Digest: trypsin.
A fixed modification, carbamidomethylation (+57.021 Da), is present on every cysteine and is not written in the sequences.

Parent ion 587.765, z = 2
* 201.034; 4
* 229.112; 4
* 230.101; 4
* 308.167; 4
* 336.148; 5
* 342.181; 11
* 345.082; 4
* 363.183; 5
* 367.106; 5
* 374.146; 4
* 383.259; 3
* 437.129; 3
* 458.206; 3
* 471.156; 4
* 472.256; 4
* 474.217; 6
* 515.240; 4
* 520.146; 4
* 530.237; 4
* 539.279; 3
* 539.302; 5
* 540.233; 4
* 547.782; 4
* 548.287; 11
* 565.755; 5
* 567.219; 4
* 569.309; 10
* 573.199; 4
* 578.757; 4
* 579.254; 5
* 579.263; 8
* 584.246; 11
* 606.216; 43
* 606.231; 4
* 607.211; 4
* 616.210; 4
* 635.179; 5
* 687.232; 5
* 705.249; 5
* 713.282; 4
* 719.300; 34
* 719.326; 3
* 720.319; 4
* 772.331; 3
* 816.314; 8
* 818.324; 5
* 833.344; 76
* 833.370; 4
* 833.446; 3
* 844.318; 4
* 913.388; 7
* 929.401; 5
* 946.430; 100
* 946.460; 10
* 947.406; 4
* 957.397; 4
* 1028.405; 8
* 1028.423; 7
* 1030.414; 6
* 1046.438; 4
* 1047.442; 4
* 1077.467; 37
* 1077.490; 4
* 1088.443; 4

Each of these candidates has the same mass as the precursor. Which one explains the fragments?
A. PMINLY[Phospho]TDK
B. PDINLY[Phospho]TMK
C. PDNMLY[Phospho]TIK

Answer: A
The number of matched b and y ions is 10 for A, 2 for B and 2 for C.

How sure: 0.99
Peaks accounted for:
946.430 y7
833.344 y6
606.216 y4
1077.467 y8
719.300 y5
584.246 INLY[Phospho] internal
342.181 b3
569.309 b5
816.314 y6-NH3
913.388 b7
1028.423 b8
929.401 y7-NH3
579.254 parent-NH3(2+)
363.183 y3
530.237 y8-H2O(2+)
573.199 LY[Phospho]TD internal
472.256 MINL internal
578.757 parent-H2O(2+)
345.082 Y[Phospho]T internal